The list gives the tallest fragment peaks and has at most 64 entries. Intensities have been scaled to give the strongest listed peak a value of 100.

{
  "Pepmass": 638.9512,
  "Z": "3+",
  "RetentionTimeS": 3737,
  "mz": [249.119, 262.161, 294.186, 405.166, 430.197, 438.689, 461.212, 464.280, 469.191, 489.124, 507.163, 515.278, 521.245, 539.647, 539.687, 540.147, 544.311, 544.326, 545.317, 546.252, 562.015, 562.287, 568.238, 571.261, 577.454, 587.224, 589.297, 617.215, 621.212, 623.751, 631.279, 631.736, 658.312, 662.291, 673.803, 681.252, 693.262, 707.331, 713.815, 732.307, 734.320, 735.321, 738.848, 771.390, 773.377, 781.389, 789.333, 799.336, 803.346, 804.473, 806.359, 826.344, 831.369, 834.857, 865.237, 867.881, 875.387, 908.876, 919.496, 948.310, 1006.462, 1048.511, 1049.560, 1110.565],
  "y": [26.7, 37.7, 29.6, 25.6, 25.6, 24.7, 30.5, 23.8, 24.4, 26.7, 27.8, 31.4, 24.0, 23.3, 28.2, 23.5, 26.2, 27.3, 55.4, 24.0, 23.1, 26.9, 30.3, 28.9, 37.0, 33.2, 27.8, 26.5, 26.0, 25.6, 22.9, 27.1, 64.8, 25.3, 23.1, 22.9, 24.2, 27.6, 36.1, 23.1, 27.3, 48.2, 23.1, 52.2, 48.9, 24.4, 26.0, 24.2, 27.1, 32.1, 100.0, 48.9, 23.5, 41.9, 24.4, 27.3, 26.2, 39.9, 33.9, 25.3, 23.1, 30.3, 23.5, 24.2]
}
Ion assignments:
  294.186 y2
  515.278 y8-H2O^2+
  544.326 y4
  804.473 y6
  826.344 y13-NH3^2+
  834.857 y13^2+
  919.496 y7
Call: VFEDDM[Oxidation]DQDFLHLFK (fairly confident, 90%)
PTMs: oxidation on M6; Formula: C87H123N19O28S; Precursor mass error: -9.8 ppm; Intensity explained: 12%; Bonds covered: 5 of 14; Measured neutral mass: 1913.832 Da

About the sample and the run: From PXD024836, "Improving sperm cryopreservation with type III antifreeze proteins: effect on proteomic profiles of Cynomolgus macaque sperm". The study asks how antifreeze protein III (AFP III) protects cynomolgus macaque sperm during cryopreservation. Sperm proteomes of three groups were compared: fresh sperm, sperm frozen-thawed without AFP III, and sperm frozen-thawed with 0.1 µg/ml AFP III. Proteolysis was carried out with trypsin. Mass spectrometer used: timsTOF Pro.